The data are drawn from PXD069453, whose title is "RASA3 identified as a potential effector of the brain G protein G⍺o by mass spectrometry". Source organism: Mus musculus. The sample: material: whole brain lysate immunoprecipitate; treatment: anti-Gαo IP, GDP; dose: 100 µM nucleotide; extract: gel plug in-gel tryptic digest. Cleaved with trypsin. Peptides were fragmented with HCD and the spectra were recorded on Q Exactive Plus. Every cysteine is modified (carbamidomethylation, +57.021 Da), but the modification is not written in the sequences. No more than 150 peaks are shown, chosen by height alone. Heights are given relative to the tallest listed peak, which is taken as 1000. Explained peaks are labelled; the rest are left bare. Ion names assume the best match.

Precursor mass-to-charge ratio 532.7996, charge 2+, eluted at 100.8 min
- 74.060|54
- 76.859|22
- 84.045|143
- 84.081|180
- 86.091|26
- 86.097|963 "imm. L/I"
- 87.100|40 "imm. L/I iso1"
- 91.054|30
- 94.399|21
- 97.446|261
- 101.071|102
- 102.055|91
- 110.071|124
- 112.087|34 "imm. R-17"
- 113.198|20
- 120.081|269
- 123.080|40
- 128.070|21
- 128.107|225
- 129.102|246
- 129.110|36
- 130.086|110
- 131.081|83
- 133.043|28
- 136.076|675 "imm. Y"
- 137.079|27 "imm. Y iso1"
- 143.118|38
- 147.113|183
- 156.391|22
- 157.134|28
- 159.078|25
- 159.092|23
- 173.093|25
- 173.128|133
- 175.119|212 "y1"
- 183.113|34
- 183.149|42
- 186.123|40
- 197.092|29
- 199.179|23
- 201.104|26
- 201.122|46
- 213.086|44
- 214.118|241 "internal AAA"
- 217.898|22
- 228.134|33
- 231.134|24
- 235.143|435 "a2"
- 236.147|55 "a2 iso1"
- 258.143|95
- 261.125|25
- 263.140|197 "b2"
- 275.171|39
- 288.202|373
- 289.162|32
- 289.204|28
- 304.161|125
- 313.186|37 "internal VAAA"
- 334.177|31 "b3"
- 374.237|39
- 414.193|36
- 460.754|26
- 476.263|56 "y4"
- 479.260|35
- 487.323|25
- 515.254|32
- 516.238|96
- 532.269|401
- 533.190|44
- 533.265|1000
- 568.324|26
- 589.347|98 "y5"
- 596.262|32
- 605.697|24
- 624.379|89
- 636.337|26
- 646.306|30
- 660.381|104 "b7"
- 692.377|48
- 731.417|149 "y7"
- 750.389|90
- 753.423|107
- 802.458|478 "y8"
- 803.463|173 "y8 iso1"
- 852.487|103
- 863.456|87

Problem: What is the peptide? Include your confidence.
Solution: YVAAALAVMR, firm

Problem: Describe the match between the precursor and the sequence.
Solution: The mass error is -0.2 ppm, as the calculated m/z is 532.7997.

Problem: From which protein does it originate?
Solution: Rho guanine nucleotide exchange factor 9 (Arhgef9, Q3UTH8), residues 269 to 278.